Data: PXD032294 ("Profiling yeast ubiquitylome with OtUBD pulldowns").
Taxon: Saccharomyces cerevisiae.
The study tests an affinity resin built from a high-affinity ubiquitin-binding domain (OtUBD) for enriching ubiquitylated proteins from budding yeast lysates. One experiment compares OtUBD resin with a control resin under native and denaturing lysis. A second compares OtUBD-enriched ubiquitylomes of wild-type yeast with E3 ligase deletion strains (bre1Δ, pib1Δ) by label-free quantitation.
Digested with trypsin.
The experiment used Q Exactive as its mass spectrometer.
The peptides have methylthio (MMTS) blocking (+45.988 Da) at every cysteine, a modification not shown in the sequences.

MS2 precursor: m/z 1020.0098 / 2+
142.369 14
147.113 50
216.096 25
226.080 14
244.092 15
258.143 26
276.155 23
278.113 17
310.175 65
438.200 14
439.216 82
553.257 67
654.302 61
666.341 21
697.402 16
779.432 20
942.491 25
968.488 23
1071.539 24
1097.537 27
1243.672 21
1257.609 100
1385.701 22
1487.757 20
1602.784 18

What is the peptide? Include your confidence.
(pyro)-QVVENTKWEYLLNYEK (near certain)

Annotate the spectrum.
1257.609: y9; 439.216: b4; 553.257: b5; 310.175: b3; 654.302: b6; 147.113: y1; 1097.537: b9; 258.143: y2-H2O; 942.491: y7; 216.096: int NT; 1071.539: y8; 276.155: y2; 968.488: b8; 1385.701: y10; 666.341: y5; 779.432: y6; 278.113: int NY; 244.092: int EN; 226.080: int EN-H2O

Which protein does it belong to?
Uncharacterized protein YOL098C (YOL098C, Q12496), residues 376 to 391.